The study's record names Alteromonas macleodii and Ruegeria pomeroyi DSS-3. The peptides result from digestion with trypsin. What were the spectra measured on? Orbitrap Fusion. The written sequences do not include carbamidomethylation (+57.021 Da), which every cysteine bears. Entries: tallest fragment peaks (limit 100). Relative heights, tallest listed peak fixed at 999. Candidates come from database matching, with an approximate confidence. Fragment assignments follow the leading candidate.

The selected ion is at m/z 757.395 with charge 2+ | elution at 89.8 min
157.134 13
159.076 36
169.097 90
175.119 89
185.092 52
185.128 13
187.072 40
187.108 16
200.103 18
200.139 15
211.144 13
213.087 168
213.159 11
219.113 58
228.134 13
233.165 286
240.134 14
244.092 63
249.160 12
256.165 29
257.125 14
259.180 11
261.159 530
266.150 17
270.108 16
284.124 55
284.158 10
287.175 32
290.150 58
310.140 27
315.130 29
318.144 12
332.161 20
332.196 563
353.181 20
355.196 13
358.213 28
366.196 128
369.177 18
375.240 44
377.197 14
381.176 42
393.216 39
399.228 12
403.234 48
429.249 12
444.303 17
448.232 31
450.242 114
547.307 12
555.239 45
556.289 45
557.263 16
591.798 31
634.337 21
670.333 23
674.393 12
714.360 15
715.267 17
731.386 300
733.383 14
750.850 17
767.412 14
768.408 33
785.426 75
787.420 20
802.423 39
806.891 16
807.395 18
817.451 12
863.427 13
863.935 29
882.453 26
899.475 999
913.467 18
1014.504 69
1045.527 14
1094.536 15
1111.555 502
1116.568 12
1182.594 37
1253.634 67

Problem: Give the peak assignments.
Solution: y9 = 899.475, b3 = 332.196, b2 = 261.159, y11 = 1111.555, y7 = 731.386, a2 = 233.165, int PD = 213.087, y7++ = 366.196, y9++ = 450.242, int AP = 169.097, y1 = 175.119, y10 = 1014.504, y13 = 1253.634, int FA = 219.113, int FAA = 290.150, int APD = 284.124, int PS = 185.092, b4 = 403.234, a4 = 375.240, int APDP = 381.176, y8 = 802.423, y12 = 1182.594, y12++ = 591.798, y4 = 448.232, int PDP = 310.140, y9-NH3 = 882.453, y6 = 634.337, int PAPS = 353.181, int PAP = 266.150, int SV = 187.108, y11-NH3 = 1094.536, y7-NH3 = 714.360, y3 = 377.197, int AAP = 240.134, int APSV = 355.196, y5 = 547.307, int PSV = 284.158

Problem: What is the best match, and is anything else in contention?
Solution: LFAAPDPAPSVAAMR, probability 0.99

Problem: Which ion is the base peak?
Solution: The signal at m/z 899.475 is annotated y9: the last 9 residues (PAPSVAAMR), charge 1+.